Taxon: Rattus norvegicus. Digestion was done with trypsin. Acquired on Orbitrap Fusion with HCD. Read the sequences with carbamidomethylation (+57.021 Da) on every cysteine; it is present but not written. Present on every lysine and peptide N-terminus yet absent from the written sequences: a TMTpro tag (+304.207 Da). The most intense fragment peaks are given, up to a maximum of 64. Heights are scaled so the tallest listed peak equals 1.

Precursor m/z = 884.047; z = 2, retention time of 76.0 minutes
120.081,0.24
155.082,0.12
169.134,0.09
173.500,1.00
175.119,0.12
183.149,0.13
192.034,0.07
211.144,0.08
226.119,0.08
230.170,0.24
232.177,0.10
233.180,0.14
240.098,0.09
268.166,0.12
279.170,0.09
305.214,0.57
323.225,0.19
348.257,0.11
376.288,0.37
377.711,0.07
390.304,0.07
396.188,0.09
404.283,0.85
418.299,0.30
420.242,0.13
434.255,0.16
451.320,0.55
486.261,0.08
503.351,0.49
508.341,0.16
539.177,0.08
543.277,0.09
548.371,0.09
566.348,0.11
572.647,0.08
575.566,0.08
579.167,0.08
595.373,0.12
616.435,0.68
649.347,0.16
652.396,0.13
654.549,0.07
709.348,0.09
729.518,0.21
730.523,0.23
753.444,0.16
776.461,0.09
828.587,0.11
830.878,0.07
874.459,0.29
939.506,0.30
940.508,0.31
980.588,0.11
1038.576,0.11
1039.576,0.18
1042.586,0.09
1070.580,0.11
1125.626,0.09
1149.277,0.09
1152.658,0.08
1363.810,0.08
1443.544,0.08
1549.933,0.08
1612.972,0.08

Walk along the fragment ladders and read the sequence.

The neutral mass is 1766.079 Da for the 2+ precursor at m/z 884.047.

y-ion series, C-terminus onward, starting at 19.018 (water plus a proton):
y1 451.320: +432.302 = K(+304.21)
y2 508.341: +57.021 = G
y3 595.373: +87.032 = S
y4 652.396: +57.023 = G
y5 753.444: +101.048 = T
y 939.506: +186.062 = a mass that would fit W, or A + D, or E + G
y 1038.576: +99.070 = V
y 1363.810: +325.234 = a gap (residues unknown)
Subtracting the last y ion from MH+: 403.28 = V with the terminal +304.21

The b ladder begins at 1.007 (a proton) and is read from the N-terminus:
b1 404.283: +403.276 = V with the terminal +304.21
b2 503.351: +99.068 = V
b3 616.435: +113.084 = L/I
b4 729.518: +113.083 = L/I
b5 828.587: +99.069 = V

Combined: VVLLV[gap 186.062]TGSGK. These steps give only the mass of each gap. Leu and Ile weigh the same, so both are written L.

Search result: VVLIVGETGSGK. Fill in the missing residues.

186.062 = GE (calculated 186.064)
The peptide's calculated mass is 1766.080 Da.

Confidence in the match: 0.99
Fragment ions: 451.320: y1; 508.341: y2; 595.373: y3; 652.396: y4; 753.444: y5; 939.506: y7; 1038.576: y8; 1363.810: y11; 404.283: b1; 503.351: b2; 616.435: b3; 729.518: b4; 828.587: b5; 376.288: a1; 305.214: tag ion; 940.508: y7 isotope